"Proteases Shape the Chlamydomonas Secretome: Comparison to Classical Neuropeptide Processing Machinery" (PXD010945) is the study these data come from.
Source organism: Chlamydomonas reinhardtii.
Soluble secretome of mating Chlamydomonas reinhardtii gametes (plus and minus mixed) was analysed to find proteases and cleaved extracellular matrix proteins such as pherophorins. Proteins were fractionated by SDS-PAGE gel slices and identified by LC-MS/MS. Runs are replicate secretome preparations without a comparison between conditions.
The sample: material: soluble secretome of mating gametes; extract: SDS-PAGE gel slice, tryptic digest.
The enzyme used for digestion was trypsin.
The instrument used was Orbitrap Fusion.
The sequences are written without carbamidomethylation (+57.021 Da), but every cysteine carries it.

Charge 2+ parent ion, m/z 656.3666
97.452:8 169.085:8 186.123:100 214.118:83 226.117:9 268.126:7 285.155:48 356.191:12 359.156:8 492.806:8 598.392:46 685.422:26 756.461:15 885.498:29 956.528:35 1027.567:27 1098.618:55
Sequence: NVAAAEASPQLLK
P(correct): 0.99
Modified residues: none
Theoretical neutral mass: 1310.7194 Da
Intensity explained: 95%
Observed mass: 1310.719 Da
Peak identities: a2 186.123, b2 214.118, int(PQ) 226.117, b3-NH3 268.126, b3 285.155, b4 356.191, int(AEAS) 359.156, y5 598.392, y6 685.422, y7 756.461, y8 885.498, y9 956.528, y10 1027.567, y11 1098.618